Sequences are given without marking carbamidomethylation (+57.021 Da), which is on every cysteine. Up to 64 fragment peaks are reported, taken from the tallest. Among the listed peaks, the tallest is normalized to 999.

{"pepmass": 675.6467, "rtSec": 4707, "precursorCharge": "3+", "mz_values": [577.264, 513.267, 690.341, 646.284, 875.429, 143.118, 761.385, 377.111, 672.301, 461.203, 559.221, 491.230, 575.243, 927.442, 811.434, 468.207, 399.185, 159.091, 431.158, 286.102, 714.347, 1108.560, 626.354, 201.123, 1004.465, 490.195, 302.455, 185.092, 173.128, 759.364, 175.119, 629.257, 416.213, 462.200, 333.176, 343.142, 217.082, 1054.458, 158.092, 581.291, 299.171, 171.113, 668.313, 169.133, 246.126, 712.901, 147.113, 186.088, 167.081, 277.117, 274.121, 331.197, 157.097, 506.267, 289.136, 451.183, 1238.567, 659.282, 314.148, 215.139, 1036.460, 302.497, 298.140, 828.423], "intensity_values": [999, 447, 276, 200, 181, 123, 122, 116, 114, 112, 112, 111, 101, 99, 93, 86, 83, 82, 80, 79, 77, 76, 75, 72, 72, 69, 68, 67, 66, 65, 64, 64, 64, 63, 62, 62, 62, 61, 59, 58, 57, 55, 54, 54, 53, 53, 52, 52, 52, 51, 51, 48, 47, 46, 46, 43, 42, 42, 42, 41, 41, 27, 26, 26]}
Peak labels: [(147.113, "y1"), (333.176, "y3"), (577.264, "y5"), (289.136, "y5 2+"), (690.341, "y6"), (761.385, "y7"), (875.429, "y8"), (1004.465, "y9"), (1238.567, "y11"), (668.313, "y12 2+"), (217.082, "b2"), (377.111, "b3"), (490.195, "b4"), (416.213, "y4-CH4SO"), (462.200, "y4-H2O"), (513.267, "y5-CH4SO"), (626.354, "y6-CH4SO"), (811.434, "y8-CH4SO"), (759.364, "y14-H2O 2+"), (559.221, "b5-H2O"), (672.301, "b6-H2O"), (157.097, "int PS-CO"), (158.092, "int NA-CO"), (167.081, "int PS-H2O"), (173.128, "int LS-CO"), (185.092, "int PS"), (186.088, "int NA"), (201.123, "int LS"), (246.126, "int CL-CO"), (274.121, "int CL"), (277.117, "int FE"), (299.171, "int NAI"), (431.158, "int PM[Oxidation]GE"), (461.203, "int PSFE"), (575.243, "int PSFEN"), (646.284, "int PSFENA")]
ID: TDCLSLPSFENAIPM[Oxidation]GEK
How sure: almost certain
Error: -2.4 ppm; Explained intensity: 71%; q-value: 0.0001

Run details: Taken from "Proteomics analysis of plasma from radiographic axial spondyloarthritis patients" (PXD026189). The sample analysed here came from Homo sapiens. Digest: trypsin. Instrument = Q Exactive HF.